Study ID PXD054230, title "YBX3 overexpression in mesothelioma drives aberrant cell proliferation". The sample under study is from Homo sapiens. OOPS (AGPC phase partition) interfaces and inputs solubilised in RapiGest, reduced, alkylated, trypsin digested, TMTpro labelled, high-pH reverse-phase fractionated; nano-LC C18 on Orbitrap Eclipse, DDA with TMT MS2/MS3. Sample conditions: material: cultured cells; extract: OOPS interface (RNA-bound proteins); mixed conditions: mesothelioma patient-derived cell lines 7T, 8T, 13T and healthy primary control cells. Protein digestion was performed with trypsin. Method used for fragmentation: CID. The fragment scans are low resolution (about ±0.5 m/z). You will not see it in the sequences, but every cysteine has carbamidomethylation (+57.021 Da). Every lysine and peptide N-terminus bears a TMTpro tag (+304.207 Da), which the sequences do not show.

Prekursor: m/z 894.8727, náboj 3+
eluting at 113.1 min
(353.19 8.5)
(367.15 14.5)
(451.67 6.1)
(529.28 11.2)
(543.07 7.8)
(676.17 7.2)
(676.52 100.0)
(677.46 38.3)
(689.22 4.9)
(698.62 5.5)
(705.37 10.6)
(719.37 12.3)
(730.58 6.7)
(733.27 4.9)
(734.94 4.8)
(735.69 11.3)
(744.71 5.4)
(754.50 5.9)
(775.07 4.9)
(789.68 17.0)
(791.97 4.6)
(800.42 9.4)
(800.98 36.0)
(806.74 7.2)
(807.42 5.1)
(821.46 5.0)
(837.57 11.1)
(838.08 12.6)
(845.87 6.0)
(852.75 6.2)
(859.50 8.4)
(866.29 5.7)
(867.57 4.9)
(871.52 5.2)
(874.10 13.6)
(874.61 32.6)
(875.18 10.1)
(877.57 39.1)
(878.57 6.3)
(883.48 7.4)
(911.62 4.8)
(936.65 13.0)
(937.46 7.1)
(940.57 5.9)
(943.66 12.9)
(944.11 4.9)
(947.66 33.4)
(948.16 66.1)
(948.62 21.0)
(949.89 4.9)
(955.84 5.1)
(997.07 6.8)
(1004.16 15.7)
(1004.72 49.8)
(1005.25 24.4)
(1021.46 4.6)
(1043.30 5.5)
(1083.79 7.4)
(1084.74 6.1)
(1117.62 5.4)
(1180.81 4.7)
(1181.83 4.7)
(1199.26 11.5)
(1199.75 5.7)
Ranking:
* IAQLPLTGSTSIIFFLPQK [0.99]
Modifications: only the fixed ones | Formula: C115[13C]14H210N24[15N]4O32 | Monoisotopic mass: 2681.6017 Da | Bonds covered: 7 of 18 | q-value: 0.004
Annotated peaks:
ion	m/z
y3 +PQK	676.52
y4 +L	789.68
y5 +F	936.65
y6 +F	1083.79
y12^2	821.46
b4	730.58
b6 +PL	940.57
b13^2	800.98
b14^2 +F	874.10
b15^2 +F	947.66
b16^2 +L	1004.16
y3 M+1	677.46
y5 M+1	937.46
y6 M+1	1084.74